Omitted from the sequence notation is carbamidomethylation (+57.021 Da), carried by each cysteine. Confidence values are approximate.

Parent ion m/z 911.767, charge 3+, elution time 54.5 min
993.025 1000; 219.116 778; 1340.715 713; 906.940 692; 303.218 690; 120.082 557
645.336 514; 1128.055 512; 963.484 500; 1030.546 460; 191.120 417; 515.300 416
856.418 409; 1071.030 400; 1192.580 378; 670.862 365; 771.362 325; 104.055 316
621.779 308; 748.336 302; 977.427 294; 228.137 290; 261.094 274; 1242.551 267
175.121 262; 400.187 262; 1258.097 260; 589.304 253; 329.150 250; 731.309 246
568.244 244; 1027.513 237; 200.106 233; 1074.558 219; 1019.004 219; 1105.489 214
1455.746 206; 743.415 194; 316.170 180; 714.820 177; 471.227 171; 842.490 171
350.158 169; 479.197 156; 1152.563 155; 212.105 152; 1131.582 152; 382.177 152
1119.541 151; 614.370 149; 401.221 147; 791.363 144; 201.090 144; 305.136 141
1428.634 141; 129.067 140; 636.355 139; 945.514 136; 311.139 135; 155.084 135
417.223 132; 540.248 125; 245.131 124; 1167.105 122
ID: FAMENSQLTGILWHQGESDSTPER 99%
Mods: none
Elemental formula: C117H177N33O41S
Monoisotopic mass: 2732.2500 Da
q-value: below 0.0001
Ion assignments: 175.121 is y1, 401.221 is y3, 589.304 is y5, 791.363 is y7, 977.427 is y9, 1105.489 is y10, 1242.551 is y11, 621.779 is y11^2+, 1428.634 is y12, 714.820 is y12^2+, 771.362 is y13^2+, 856.418 is y15^2+, 906.940 is y16^2+, 963.484 is y17^2+, 1027.513 is y18^2+, 1071.030 is y19^2+, 1128.055 is y20^2+, 1258.097 is y22^2+, 219.116 is b2, 350.158 is b3, 479.197 is b4, 1192.580 is b11, 1019.004 is y18-17^2+, 1119.541 is y20-17^2+, 191.120 is a2, 261.094 is internal ME, 104.055 is imm. M, 120.082 is imm. F

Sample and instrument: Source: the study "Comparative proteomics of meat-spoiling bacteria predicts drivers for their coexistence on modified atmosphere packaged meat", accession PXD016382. Recorded for this sample: material: bacterial cells; medium: meat simulation medium; time: exponential growth phase. Peptides were produced with trypsin as the protease. Instrument and fragmentation method: Q Exactive HF-X, HCD.